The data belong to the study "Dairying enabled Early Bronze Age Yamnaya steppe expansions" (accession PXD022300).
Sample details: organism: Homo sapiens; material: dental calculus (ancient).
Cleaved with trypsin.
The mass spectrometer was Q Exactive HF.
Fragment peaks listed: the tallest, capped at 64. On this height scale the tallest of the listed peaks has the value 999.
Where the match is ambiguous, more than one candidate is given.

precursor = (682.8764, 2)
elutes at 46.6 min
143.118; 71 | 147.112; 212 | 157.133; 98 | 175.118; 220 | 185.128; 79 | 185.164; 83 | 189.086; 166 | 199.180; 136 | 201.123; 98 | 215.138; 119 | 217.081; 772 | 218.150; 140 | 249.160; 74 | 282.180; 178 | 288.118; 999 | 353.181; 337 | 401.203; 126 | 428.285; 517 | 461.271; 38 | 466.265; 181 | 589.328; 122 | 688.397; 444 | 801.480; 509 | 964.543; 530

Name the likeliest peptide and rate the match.
SEALYLVQNSIK - 0.99

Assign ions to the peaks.
y1 (147.112) | y4 (461.271) | y5 (589.328) | y6 (688.397) | y7 (801.480) | y8 (964.543) | b2 (217.081) | b3 (288.118) | b4 (401.203) | a2 (189.086) | int(AL-CO) (157.133) | int(AL) (185.128) | int(SI) (201.123)